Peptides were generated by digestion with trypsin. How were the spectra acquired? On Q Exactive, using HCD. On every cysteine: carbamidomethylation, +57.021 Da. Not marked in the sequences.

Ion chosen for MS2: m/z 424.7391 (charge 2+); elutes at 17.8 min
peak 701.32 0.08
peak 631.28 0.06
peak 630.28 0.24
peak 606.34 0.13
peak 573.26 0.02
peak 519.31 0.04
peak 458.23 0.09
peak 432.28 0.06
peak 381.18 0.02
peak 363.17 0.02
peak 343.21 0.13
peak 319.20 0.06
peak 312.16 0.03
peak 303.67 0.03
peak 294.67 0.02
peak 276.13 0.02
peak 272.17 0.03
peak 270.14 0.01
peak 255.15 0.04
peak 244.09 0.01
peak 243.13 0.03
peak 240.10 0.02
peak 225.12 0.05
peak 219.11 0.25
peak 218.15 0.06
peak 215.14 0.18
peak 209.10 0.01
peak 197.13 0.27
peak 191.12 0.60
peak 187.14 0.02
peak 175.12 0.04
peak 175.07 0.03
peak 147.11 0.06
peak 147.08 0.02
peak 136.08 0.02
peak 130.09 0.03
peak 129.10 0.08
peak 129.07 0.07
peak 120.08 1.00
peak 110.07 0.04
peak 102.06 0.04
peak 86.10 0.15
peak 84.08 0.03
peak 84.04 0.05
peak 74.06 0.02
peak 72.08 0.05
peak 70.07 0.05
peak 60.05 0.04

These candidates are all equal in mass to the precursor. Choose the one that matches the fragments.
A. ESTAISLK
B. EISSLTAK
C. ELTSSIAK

The peptide is EISSLTAK (B). b and y ion matches: 1 for A, 8 for B and 5 for C.

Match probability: 99%
Peak assignments: 215.14 a2; 86.10 Imm-L/I; 606.34 y6; 129.10 y1-H2O; 319.20 y3; 147.11 y1; 432.28 y4; 218.15 y2; 84.04 Imm-E-H2O; 225.12 b2-H2O; 519.31 y5; 102.06 a1; 60.05 Imm-S; 84.08 Imm-K-NH3; 303.67 y6 2+; 312.16 b3-H2O; 130.09 y1-NH3; 243.13 b2; 74.06 Imm-T; 294.67 y6-H2O 2+